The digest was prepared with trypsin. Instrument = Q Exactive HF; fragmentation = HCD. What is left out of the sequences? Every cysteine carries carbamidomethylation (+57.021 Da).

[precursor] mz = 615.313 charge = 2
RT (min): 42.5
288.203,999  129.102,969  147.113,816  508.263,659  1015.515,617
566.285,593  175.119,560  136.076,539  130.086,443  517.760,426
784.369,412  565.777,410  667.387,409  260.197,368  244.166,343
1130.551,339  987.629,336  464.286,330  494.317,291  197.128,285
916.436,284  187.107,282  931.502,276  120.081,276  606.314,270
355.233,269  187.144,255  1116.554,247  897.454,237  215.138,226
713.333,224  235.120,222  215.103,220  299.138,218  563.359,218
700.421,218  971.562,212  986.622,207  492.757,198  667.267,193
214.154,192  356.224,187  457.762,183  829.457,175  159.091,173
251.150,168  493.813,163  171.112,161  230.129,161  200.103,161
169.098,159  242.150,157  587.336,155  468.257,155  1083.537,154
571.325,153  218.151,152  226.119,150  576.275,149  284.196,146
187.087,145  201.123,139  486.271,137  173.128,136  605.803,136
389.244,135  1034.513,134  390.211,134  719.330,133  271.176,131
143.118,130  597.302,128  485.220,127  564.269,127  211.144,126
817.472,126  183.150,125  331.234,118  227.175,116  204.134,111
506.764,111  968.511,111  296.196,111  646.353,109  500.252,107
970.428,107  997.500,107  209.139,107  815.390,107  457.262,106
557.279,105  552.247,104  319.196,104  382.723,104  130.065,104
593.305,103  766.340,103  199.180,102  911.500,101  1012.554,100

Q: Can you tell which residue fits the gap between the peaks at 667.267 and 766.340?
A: Gap 99.073: valine (V), residue mass 99.068.

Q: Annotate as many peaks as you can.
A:
y1-H2O	129.102
y1	147.113
y9++	508.263
y9	1015.515
y1-NH3	130.086
y10++	565.777
y2	260.197
y10	1130.551
y4	464.286
a2	187.107
immonium F	120.081
b2	215.103
y5	563.359
y6	700.421
b6	667.267
y7	829.457
b9	970.428
y9-H2O	997.500
b7	766.340

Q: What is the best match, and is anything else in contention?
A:
1) VDGEEHVGFLK | 99%